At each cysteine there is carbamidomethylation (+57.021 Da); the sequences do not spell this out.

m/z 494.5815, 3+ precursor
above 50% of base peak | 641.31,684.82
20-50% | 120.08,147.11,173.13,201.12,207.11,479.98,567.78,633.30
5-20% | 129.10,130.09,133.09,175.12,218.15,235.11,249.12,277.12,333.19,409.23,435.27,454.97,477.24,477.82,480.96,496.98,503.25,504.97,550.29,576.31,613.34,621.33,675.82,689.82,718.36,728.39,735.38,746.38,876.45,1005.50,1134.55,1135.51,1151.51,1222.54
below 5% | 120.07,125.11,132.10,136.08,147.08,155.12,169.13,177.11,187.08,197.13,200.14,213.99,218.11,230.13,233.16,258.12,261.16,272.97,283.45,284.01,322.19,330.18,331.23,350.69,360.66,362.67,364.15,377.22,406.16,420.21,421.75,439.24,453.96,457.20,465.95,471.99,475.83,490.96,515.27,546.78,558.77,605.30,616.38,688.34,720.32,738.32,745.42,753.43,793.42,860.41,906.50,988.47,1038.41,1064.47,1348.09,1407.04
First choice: LSFEEMERQ[Deamidated]RR
How sure: fairly high
Mods: deamidation on Q9; Elemental formula: C61H100N20O21S; Monoisotopic mass: 1480.7093 Da; Protein: Nexilin (NEXN, Q0ZGT2); Neutral mass: 1480.723 Da; Order not shown by the fragments: R8-Q9
Peak annotations: 120.08 immonium F; 173.13 a2; 175.12 y1; 201.12 b2; 330.18 b3-H2O; 406.16 internal-FEE; 477.24 b4; 503.25 y7++; 558.77 y8-H2O++; 567.78 y8++; 616.38 y4; 641.31 y9++; 675.82 y10-H2O++; 684.82 y10++; 728.39 y5-NH3; 745.42 y5; 876.45 y6; 988.47 y7-NH3; 1005.50 y7; 1134.55 y8; 1151.51 b9

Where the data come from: Sample: Homo sapiens. Enzyme used for proteolysis: trypsin. Method used for fragmentation: HCD.